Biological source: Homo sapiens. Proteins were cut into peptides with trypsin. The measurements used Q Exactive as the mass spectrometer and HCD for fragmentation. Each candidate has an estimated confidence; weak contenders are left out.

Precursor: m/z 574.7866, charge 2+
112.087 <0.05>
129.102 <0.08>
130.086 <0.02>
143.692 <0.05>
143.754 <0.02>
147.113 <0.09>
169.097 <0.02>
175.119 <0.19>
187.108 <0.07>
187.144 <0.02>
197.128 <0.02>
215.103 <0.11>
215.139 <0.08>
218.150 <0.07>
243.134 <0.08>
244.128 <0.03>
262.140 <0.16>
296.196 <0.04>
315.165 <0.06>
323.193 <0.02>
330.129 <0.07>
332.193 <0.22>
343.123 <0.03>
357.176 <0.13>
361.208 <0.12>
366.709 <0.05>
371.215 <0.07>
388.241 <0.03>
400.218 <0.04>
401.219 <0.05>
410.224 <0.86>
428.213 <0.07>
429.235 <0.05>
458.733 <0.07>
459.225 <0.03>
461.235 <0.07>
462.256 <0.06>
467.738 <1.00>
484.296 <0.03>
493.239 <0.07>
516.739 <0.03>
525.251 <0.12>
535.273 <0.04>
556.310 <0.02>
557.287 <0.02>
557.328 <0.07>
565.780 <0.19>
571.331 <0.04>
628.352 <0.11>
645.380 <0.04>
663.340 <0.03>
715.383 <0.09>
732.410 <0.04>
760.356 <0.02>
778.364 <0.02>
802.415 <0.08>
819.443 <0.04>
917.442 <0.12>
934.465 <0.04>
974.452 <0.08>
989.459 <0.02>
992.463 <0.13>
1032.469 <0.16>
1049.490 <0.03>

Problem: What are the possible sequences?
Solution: VDDSSGSIGRR
Estimated confidence: 99%

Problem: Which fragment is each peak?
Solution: {"y9^2+": 467.738, "y8^2+": 410.224, "y1": 175.119, "prec-H2O^2+": 565.780, "y10-NH3": 1032.469, "y10^2+": 525.251, "y9-NH3": 917.442, "y6-NH3": 628.352, "b2": 215.103, "y7-NH3": 715.383, "b10": 974.452, "y8-NH3": 802.415, "b3": 330.129, "y9-H2O^2+": 458.733, "a2": 187.108, "y3-NH3": 371.215, "GSIG internal": 315.165, "immonium R-NH3": 112.087, "y8-H2O^2+": 401.219, "y7^2+": 366.709, "y6": 645.380, "y9": 934.465, "y8": 819.443, "y7": 732.410, "y5-NH3": 571.331, "y4-NH3": 484.296, "y10": 1049.490, "y9-NH3^2+": 459.225, "y10-NH3^2+": 516.739, "y3": 388.241, "y6^2+": 323.193}

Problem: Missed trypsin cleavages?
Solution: 1, namely after R10.

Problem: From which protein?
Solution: Glycine--tRNA ligase (GARS1, P41250), residues 647 to 657.

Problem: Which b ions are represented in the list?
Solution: b2, b3 and b10.

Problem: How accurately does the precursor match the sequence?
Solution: Against the calculated m/z of 574.7864, the error is +0.4 ppm.